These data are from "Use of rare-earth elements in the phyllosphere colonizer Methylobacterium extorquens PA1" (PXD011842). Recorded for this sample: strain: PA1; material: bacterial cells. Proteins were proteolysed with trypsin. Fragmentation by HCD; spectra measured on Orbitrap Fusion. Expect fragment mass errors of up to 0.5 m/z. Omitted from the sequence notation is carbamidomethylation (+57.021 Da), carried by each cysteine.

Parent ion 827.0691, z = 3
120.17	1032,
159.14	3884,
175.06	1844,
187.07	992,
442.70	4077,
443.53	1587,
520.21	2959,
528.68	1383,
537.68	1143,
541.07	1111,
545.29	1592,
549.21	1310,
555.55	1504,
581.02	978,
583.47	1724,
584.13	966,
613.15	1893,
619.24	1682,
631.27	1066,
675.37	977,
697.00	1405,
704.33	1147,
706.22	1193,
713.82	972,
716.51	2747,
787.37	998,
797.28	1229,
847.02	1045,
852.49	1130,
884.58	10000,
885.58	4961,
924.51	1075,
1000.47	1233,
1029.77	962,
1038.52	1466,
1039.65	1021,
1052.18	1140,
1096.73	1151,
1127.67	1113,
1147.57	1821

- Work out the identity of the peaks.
  y(1) at 175.06 | y(4) at 545.29 | y(6) at 716.51 | y(7) at 787.37 | y(8) at 884.58 | y(8)²⁺ at 442.70 | y(10) at 1127.67 | b(2) at 187.07 | b(8) at 924.51 | b(9) at 1038.52 | b(10)²⁺ at 613.15 | b(14)²⁺ at 847.02 | b(18)-H2O²⁺ at 1052.18 | F immonium at 120.17 | W immonium at 159.14 | y(8) iso1 at 885.58 | b(9) iso1 at 1039.65

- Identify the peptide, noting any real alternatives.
  VSPENHFINWQQDPAGNWLAR
Match probability: 0.99

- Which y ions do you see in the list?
  y1, y4, y6, y7, y8 and y10.